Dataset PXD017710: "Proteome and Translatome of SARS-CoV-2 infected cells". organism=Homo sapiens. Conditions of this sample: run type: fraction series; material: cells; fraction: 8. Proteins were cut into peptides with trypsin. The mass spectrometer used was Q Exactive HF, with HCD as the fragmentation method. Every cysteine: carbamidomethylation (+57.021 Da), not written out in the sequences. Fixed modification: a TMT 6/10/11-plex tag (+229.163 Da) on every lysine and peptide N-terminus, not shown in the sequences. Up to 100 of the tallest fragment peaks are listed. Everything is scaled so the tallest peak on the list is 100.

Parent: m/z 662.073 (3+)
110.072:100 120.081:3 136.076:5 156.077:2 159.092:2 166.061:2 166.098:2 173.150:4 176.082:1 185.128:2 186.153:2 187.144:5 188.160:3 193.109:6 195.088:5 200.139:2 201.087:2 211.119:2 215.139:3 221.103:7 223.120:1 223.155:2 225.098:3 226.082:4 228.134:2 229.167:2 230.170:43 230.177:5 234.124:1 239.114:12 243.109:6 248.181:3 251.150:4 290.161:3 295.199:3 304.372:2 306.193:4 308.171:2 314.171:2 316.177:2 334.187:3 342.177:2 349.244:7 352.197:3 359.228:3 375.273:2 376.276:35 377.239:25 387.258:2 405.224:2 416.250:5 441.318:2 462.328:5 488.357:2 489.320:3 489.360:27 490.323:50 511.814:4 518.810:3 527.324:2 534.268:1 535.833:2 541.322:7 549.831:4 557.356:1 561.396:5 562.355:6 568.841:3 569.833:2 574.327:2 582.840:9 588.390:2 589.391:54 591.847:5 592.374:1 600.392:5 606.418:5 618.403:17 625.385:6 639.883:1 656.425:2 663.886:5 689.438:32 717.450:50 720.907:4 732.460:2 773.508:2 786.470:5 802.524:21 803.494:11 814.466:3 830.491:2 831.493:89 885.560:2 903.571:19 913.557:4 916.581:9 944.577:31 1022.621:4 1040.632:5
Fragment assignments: 376.276 y1 | 489.360 y2 | 618.403 y3 | 689.438 y4 | 802.524 y5 | 903.571 y6 | 1040.632 y7 | 377.239 b1 | 490.323 b2 | 589.391 b3 | 717.450 b4 | 831.493 b5 | 944.577 b6 | 541.322 b7^2+ | 591.847 b8^2+ | 600.392 y3-H2O | 885.560 y6-H2O | 1022.621 y7-H2O | 511.814 y7-H2O^2+ | 814.466 b5-NH3 | 582.840 b8-H2O^2+ | 349.244 a1 | 462.328 a2 | 561.396 a3 | 803.494 a5 | 916.581 a6 | 185.128 internal LA | 187.144 internal TL-CO | 200.139 internal VQ-CO | 201.087 internal AE | 211.119 internal HT-CO | 215.139 internal TL | 221.103 internal HT-H2O | 223.155 internal IH-CO | 228.134 internal VQ | 239.114 internal HT | 243.109 internal QN | 251.150 internal IH | 314.171 internal LAE | 334.187 internal IHT-H2O | 342.177 internal VQN | 352.197 internal IHT | 110.072 immonium H | 120.081 immonium F | 230.170 whole tag
Candidate sequences:
  FLVQNIHTLAELK: secure
Chemical formula: C87[13C]8H156N20[15N]2O23; Theoretical neutral mass: 1983.1923 Da; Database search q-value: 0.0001; From protein: Ribosome biogenesis protein BRX1 homolog (BRIX1, Q8TDN6); Species: Homo sapiens; Measured neutral mass: 1983.197 Da; Residues whose order the peaks leave open: none